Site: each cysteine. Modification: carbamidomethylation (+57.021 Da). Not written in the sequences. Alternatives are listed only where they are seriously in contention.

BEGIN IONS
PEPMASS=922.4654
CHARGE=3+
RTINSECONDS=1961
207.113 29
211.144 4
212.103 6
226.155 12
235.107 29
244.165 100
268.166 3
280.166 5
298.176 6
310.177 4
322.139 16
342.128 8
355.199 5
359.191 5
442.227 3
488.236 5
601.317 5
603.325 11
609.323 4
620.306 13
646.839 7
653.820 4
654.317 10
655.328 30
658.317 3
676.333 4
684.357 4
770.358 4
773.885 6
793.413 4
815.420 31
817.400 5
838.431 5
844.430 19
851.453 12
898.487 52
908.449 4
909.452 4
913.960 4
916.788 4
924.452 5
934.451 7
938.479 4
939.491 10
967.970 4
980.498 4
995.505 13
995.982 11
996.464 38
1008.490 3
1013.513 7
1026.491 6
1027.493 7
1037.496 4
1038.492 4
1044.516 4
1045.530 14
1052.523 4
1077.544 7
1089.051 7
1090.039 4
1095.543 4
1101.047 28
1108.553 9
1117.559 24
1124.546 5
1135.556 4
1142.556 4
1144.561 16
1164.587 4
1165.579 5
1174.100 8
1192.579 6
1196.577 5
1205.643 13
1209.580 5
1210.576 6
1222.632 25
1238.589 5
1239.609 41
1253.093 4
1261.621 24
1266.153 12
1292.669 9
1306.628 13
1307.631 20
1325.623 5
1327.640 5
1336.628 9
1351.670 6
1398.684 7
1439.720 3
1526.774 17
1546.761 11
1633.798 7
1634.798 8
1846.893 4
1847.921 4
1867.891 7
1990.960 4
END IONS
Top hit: AYSPLGSPDRPWAKPEDPSLLEDPK
Match confidence: very strong, 99%
Modifications: none | Theoretical neutral mass: 2764.3708 Da | Error: +1.3 ppm | Bonds covered: 19 of 24 | Order taken from the database: A1-Y2, P8-D9, P11-W12, P18-S19, P24-K25
Ions assigned: 244.165 = y2+; 898.487 = y8+; 1239.609 = y11+; 815.420 = y22+++; 655.328 = int(PSLLED); 207.113 = a2+; 235.107 = b2+; 1222.632 = y22++; 1117.559 = y20++; 1261.621 = b23++; 844.430 = y23+++; 1526.774 = b14+; 322.139 = b3+; 1045.530 = y18++; 995.505 = y9-H2O+; 620.306 = y11++; 226.155 = y2-H2O+; 1266.153 = y23++; 939.491 = y16++; 1108.553 = y20-H2O++; 342.128 = int(PED); 1174.100 = y21++; 934.451 = b17++; 1867.891 = b17+; 1398.684 = b13+; 1089.051 = y19++; 1027.493 = b10-NH3+; 1013.513 = y9+; 298.176 = int(SPL); 1026.491 = b19++; 355.199 = int(KPE); 280.166 = int(SPL-H2O); 601.317 = y5+; 488.236 = y4+; 1327.640 = b12+; 359.191 = y3+; 1165.579 = y21-NH3++; 1124.546 = b11-NH3+; 1142.556 = y10+; 211.144 = int(PL); 676.333 = b7+; 684.357 = y12++; 1253.093 = b23-NH3++; 1044.516 = b10+; 916.788 = parent-NH3+++; 268.166 = int(PLG); 658.317 = b7-H2O+

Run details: This sample is of Homo sapiens origin. Fragmentation method: HCD.